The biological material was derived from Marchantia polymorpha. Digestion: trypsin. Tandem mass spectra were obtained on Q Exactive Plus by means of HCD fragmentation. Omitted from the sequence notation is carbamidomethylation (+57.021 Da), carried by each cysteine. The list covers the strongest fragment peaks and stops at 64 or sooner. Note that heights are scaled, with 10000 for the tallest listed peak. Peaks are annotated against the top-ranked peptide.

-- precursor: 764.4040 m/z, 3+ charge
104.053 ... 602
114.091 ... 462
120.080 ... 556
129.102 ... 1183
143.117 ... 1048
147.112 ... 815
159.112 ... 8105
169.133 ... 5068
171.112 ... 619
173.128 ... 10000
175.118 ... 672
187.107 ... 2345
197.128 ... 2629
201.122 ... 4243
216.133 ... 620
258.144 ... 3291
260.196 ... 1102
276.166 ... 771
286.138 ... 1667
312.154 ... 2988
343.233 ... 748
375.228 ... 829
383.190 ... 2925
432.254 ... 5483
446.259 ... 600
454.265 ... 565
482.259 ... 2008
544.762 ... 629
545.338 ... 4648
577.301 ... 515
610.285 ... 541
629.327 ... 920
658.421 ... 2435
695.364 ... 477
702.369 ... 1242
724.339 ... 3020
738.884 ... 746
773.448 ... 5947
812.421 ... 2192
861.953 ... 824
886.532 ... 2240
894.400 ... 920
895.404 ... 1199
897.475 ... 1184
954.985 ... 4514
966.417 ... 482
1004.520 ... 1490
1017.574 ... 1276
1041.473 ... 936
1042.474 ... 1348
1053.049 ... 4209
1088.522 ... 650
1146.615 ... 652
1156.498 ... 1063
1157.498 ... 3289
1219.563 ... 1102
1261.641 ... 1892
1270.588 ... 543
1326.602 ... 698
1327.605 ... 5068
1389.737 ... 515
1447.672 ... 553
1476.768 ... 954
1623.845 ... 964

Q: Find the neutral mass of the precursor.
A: The calculation (m/z − 1.00728) × 3 returns 2290.190 Da.

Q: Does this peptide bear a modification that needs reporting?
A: No, nothing to report.

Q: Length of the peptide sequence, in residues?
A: Peptide length = 21 residues.

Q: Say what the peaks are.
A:
y1	175.12
y2	276.17
y4	432.25
y5	545.34
y6	658.42
y7	773.45
y8	886.53
y9	1017.57
y10	1146.62
y11	1261.64
y12	1389.74
y12^2	695.36
y13	1476.77
y13^2	738.88
y14	1623.85
y14^2	812.42
y15^2	861.95
y16^2	897.48
y17^2	954.99
y18^2	1004.52
y19^2	1053.05
y19^3	702.37
b2	187.11
a2	159.11
int(AV-CO)	143.12
int(VP-CO)	169.13
int(AV)	171.11
int(VP)	197.13
int(SK)	216.13
int(VDA)	286.14
int(PVD)	312.15
int(PVDA)	383.19
int(PVDAV)	482.26
int(PVDAVF)	629.33
imm. M	104.05
imm. F	120.08

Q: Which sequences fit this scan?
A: SVPVDAVFSKDEMIDIIGVTR (prob. 99%)
Apparently also in the isolation window: TVGLDFEGMMADIK, 2+, precursor 763.86. Ions: y1 147.11, b2 201.12, b3 258.14, y2 260.20, y4 446.26, y5 577.30, y8 894.40, y9 1041.47, y10 1156.50, y12 1326.60